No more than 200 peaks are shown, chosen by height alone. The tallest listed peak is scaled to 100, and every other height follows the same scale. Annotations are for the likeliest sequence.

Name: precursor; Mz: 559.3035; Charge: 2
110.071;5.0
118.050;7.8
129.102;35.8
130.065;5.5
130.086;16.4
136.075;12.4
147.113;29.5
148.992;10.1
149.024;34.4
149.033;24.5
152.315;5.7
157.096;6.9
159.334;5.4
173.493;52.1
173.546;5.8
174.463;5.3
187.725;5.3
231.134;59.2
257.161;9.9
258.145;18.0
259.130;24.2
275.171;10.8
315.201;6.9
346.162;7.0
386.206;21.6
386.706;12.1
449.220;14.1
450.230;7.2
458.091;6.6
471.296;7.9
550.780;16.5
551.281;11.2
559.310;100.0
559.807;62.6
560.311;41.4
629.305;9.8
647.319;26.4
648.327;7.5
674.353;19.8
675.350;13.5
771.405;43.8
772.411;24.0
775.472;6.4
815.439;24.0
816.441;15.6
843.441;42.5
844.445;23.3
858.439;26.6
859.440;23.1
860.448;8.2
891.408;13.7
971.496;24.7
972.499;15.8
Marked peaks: 147.113 y1+ +K; 275.171 y2+ +Q; 471.296 y4+ +PV; 449.220 b3+ +[Formyl]-YTR; 647.319 b5+ +PT; 843.441 b7+ +PV; 971.496 b8+ +Q; 129.102 y1-H2O+; 130.086 y1-NH3+; 257.161 y2-H2O+; 258.145 y2-NH3+; 629.305 b5-H2O+; 550.780 precursor-NH3++; 559.310 precursor++; 136.075 Y immonium; 551.281 precursor-NH3++ isotope; 559.807 precursor++ isotope; 560.311 precursor++ 2nd isotope; 648.327 b5+ isotope; 844.445 b7+ isotope; 972.499 b8+ isotope
Proposed peptide: [Formyl]-YTRPTPVQK
Match probability: 0.50
Runners-up: YT[Formyl]RPTPVQK (0.25); something else (0.25)
Too few site-determining ions to place the modification firmly.

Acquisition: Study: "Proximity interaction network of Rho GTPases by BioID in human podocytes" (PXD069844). The sample under study is from Homo sapiens. Experimental condition: material: immortalized podocytes, streptavidin pulldown; treatment: BioID bait Rac1; genotype: nucleotide-free mutant. The proteins were cleaved with trypsin. The instrument in this experiment was Orbitrap Fusion.